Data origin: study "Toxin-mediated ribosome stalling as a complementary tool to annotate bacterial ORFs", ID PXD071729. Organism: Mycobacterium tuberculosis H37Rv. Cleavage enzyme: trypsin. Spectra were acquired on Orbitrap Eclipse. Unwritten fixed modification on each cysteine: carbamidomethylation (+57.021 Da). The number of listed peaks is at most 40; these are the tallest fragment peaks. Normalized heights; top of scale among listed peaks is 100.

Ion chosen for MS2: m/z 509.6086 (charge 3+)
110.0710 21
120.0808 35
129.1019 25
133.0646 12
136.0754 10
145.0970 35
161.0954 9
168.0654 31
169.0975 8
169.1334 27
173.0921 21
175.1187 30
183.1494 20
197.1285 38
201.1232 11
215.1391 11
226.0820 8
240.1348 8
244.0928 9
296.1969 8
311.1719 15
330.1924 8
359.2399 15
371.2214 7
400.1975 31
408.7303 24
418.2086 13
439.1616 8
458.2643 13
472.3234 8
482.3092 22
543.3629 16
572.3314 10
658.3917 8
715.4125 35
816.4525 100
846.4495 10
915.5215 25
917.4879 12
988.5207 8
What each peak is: y(1) +R at 175.1187, y(4) +HLF at 572.3314, y(6) +PF at 816.4525, y(6) 2+ at 408.7303, y(7) +V at 915.5215, y(7) 2+ at 458.2643, b(2) +TA at 173.0921, a(2) at 145.0970, PV-CO internal at 169.1334, PV internal at 197.1285, EN-H2O internal at 226.0820, EN internal at 244.0928, PVV internal at 296.1969, NPV internal at 311.1719, immonium H at 110.0710, immonium F at 120.0808
Candidate peptides:
1) TAENPVVPFHLFR	90%
Molecular formula: C72H107N19O18
Theoretical neutral mass: 1525.8041 Da
Explained intensity: 55%
Backbone bonds with an ion: 5 of 12
From protein: Uncharacterized MFS-type transporter EfpA (efpA, P9WJY5)
Residues the ladder does not order: T1-A2, E3-V6, P8-F9, H10-F12